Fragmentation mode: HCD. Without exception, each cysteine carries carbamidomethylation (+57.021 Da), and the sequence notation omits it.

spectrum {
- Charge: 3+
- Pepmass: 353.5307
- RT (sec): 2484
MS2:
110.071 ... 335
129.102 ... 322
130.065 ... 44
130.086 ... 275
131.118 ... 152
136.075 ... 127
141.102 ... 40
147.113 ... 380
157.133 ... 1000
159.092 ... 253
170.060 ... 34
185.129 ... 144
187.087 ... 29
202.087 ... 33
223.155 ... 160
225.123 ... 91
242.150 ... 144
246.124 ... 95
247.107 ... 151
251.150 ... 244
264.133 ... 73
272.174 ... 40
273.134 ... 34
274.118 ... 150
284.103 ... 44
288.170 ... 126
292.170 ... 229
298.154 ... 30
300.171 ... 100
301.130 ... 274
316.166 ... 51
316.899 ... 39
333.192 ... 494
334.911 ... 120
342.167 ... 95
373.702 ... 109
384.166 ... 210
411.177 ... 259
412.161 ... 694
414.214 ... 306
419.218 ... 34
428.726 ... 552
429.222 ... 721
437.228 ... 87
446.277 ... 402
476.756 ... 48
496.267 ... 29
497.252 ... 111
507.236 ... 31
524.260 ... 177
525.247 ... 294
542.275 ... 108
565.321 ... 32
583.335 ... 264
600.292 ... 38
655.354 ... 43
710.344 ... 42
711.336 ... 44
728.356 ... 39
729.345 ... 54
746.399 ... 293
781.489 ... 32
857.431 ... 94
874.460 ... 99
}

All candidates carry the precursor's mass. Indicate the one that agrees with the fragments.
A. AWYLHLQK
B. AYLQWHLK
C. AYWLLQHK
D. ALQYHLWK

Candidate D.

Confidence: near certain, 99%
Fragment ions:
y1	147.113
y2	333.192
y3	446.277
y4	583.335
y4^2	292.170
y5	746.399
y5^2	373.702
y6	874.460
b2	185.129
y1-18	129.102
y1-17	130.086
y2-17	316.166
y4-18	565.321
y6-17	857.431
y6-17^2	429.222
b5-18^2	298.154
a2	157.133
int. HL-28	223.155
int. LQ	242.150
int. HL	251.150
int. LW-28	272.174
int. YH-28	273.134
int. LW	300.171
int. YH	301.130
int. YHL	414.214
int. HLW	437.228
int. LQYH	542.275
int. YHLW	600.292
Imm-H	110.071
Imm-Y	136.075
Imm-W	159.092